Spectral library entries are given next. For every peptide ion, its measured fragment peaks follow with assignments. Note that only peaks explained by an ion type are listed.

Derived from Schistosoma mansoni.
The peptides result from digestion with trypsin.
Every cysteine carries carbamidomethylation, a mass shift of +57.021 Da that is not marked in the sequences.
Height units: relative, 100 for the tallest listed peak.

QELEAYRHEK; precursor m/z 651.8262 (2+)
101.071, 13 a1
102.056, 19 imm(E)
110.072, 26 imm(H)
129.103, 60 y1-H2O
130.087, 15 y1-NH3
147.113, 19 y1
215.139, 4 internal EL-CO
230.114, 27 a2
240.098, 31 b2-H2O
241.082, 15 b2-NH3
243.134, 6 internal EL
258.109, 25 b2
258.146, 13 y2-H2O
267.109, 5 internal HE
353.183, 8 b3-H2O
354.166, 10 b3-NH3
371.195, 4 b3
413.216, 14 y3
483.208, 5 b4-NH3
569.318, 10 y4
643.315, 6 precursor-NH3^2
714.366, 7 y5-H2O
732.381, 27 y5
786.387, 8 y6-NH3
803.415, 66 y6
873.415, 20 b7-NH3
914.454, 6 y7-H2O
915.443, 6 y7-NH3
932.458, 91 y7
1028.509, 9 y8-NH3
1045.539, 100 y8
Confidence: 99%

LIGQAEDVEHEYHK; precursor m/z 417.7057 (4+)
129.102, 43 y1-H2O
130.086, 25 y1-NH3
136.076, 13 imm(Y)
147.113, 30 y1
199.180, 100 a2
227.175, 45 b2
257.124, 14 internal GQA
266.161, 14 y2-H2O
284.171, 13 y2
284.197, 13 b3
299.172, 13 internal IGQ
370.209, 5 internal IGQA
396.152, 10 internal EHE
412.162, 12 internal HEY-H2O
412.257, 12 b4
430.173, 11 internal HEY
447.236, 19 y3
481.203, 6 internal DVEH
558.267, 5 y4-H2O
576.279, 14 y4
695.324, 5 y5-H2O
713.335, 33 y5
824.371, 5 y6-H2O
842.378, 19 y6
Confidence: 99%

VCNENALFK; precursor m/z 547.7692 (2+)
84.045, 16 imm(E-H2O)
84.081, 88 imm(K-NH3)
86.097, 87 imm(L/I)
87.056, 19 imm(N)
102.055, 12 imm(E)
120.081, 52 imm(F)
129.103, 55 y1-H2O
130.087, 31 y1-NH3
133.043, 38 imm(C(cam))
147.112, 55 y1
232.111, 22 a2
260.106, 18 b2
294.182, 47 y2
407.266, 16 y3
429.173, 38 internal NENA
478.302, 16 y4
592.345, 30 y5
721.387, 44 y6
835.432, 100 y7
995.455, 15 y8
Confidence: 99%

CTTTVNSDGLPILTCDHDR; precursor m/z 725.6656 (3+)
173.129, 2 internal TV-CO
175.119, 8 y1
183.113, 3 internal TV-H2O
183.149, 14 internal LP-CO
201.123, 4 internal TV
202.083, 3 internal NS
211.144, 9 internal LP
234.091, 6 a2
244.075, 3 b2-H2O
260.088, 3 internal SDG
262.085, 7 b2
286.140, 2 internal DGL
324.228, 2 internal LPI
345.122, 6 b3-H2O
427.205, 18 y3
446.170, 7 b4-H2O
542.232, 3 y4
545.238, 2 b5-H2O
563.769, 2 y9^2
702.263, 8 y5
803.309, 26 y6
898.386, 3 y7-H2O
916.394, 32 y7
1029.475, 9 y8
1108.525, 4 y9-H2O
1109.514, 6 y9-NH3
1126.531, 100 y9
1222.594, 5 y10-NH3
1296.634, 6 y11
1411.657, 3 y12
Confidence: 99%